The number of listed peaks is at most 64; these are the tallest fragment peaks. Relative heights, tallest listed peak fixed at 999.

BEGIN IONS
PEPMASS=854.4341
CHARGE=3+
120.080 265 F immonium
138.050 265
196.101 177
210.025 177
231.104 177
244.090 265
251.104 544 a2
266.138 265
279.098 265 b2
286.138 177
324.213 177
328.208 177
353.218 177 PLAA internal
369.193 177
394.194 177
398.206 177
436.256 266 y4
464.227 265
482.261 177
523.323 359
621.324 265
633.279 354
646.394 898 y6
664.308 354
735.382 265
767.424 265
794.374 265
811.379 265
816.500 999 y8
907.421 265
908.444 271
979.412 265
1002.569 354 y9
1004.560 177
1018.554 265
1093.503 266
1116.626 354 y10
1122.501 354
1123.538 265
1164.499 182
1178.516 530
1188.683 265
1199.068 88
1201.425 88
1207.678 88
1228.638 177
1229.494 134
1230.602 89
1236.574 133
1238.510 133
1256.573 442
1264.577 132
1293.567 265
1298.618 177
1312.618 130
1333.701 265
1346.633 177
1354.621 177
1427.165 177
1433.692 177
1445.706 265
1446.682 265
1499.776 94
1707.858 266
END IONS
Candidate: DYLASTHFWGPVANWGLPLAAFK (0.90)
Precursor error: -3.8 ppm
Matched intensity: 25%
Cleavages seen: 6 of 22
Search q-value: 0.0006
Neutral mass: 2560.280 Da
Order not shown by the fragments: D1-Y2, L3-A13, G16-L17, P18-L19, A20-K23

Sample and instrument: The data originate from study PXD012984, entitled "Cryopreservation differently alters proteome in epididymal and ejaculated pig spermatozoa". Organism: Sus scrofa domesticus. Experimental condition: material: spermatozoa. The enzyme used for digestion was trypsin. The spectra were recorded on TripleTOF 5600.